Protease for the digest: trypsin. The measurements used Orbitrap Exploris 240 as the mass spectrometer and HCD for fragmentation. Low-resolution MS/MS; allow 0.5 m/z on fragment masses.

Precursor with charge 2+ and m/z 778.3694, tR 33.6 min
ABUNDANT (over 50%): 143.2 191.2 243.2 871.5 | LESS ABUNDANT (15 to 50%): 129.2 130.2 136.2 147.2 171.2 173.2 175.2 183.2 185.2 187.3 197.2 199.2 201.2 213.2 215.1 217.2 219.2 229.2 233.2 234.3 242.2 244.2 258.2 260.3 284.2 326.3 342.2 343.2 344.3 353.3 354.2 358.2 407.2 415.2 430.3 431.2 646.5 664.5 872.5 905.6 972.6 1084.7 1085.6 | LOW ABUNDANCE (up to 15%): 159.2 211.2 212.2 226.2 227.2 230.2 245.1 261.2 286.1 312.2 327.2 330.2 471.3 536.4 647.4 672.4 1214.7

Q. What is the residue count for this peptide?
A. It contains 13 residues.

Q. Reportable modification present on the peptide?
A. None to report.

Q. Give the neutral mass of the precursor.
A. Evaluating 2 × (m/z − 1.00728) gives 1554.724 Da.

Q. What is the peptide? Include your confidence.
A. SMTDSELQQEFLK
Estimated confidence: 99%

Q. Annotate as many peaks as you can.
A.
mz,ion
147.2,y1
260.3,y2
407.2,y3
536.4,y4
664.5,y5
905.6,y7
219.2,b2
129.2,y1-H2O
242.2,y2-H2O
243.2,y2-NH3
201.2,b2-H2O
191.2,a2

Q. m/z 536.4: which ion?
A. The identity of the m/z 536.4 peak is y4: the last 4 residues (EFLK), charge 1+.

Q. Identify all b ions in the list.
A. b2.

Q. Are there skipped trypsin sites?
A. No missed cleavages.